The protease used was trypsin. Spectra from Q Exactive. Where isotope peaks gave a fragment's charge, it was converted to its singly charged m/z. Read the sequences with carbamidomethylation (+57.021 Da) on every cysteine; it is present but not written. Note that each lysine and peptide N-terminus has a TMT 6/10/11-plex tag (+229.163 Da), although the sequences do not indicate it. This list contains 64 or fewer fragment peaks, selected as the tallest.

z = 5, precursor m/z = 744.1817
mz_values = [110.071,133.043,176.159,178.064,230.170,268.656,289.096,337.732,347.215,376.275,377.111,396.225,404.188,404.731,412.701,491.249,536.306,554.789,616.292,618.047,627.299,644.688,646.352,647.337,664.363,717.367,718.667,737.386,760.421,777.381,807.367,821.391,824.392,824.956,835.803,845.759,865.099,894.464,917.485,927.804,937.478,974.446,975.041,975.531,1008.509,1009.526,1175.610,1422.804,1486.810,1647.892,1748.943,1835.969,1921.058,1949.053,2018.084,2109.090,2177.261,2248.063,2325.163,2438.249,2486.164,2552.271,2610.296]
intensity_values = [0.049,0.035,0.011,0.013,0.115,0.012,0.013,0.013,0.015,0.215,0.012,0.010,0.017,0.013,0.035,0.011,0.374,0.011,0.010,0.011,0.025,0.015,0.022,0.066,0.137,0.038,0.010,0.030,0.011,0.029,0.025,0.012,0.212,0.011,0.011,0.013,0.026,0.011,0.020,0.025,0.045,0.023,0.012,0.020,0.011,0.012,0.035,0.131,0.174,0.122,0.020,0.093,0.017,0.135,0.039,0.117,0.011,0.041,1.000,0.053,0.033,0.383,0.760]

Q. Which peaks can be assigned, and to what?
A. y1 (376.275), y2 (536.306), y2^2 (268.656), y3 (664.363), y4 (824.392), y4^2 (412.701), y5 (937.478), y6 (1008.509), b2^2 (337.732), b6 (1175.610), b8 (1647.892), b9 (1748.943), b10 (1835.969), b11 (1949.053), b11^2 (975.041), b12 (2109.090), b13^3 (737.386), b14 (2325.163), b15 (2438.249), b17 (2610.296), y3-H2O (646.352), y3-NH3 (647.337), y4-NH3 (807.367), y4-NH3^2 (404.188), a11 (1921.058), CQ internal (289.096), CTD internal (377.111), PECDKD internal (974.446), imm. C(cam) (133.043), intact tag (230.170)

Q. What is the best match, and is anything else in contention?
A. KSPECDKDTSICTDLDGVALCQCK
Confidence: high, 99%

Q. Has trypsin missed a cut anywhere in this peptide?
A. 2 in total, after K1 and K7.